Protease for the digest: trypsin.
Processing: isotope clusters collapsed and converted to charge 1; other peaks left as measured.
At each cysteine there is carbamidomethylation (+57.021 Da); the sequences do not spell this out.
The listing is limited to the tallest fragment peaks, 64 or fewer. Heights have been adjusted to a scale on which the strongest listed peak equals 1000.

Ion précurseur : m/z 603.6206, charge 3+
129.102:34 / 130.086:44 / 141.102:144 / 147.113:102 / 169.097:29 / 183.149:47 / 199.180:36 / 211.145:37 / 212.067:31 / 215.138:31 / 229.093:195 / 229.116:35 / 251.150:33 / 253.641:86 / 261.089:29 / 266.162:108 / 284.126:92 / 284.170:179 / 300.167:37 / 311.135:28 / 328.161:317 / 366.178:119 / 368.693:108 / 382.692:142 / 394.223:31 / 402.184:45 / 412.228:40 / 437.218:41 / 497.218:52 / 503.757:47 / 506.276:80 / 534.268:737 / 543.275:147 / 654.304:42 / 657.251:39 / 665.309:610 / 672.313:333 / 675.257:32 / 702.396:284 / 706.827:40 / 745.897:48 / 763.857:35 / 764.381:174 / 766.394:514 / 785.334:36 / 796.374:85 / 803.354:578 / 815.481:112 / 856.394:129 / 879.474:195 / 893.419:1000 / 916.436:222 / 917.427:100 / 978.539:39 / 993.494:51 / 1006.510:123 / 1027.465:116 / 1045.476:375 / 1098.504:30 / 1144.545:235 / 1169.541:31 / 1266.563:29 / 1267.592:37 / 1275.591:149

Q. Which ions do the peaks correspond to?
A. b8 = 893.419, b5 = 534.268, b6 = 665.309, y6 = 803.354, y8 = 1045.476, y5 = 672.313, y9 = 1144.545, y7 = 916.436, y2 = 284.170, b7 = 764.381, y10 = 1275.591, y4 = 543.275, a2 = 141.102, b7^2 = 382.692, y14^2 = 856.394, b9 = 1006.510, int DLH = 366.178, y8-18 = 1027.465, y2-18 = 266.162, y1 = 147.113, b3 = 284.126, a5 = 506.276, int DLHM = 497.218, b9^2 = 503.757, y6^2 = 402.184, y1-17 = 130.086, y5-18 = 654.304, int ADLH = 437.218, y3 = 412.228, y11^2 = 706.827, y6-18 = 785.334, int DL = 229.116, y1-18 = 129.102, int LH = 251.150, y3-18 = 394.223, b11 = 1266.563, int ME = 261.089, b2 = 169.097

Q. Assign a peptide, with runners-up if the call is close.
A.
* PADLHMVEIMEMQHK [high]

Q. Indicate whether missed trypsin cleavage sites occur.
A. None were missed.

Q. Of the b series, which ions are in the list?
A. b2, b3, b5, b6, b7, b8, b9 and b11.

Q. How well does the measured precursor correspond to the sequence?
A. By calculation the m/z is 603.6213, which means an error of -1.1 ppm.

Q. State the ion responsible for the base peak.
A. The signal at m/z 893.419 is annotated b8: the first 8 residues (PADLHMVE), charge 1+.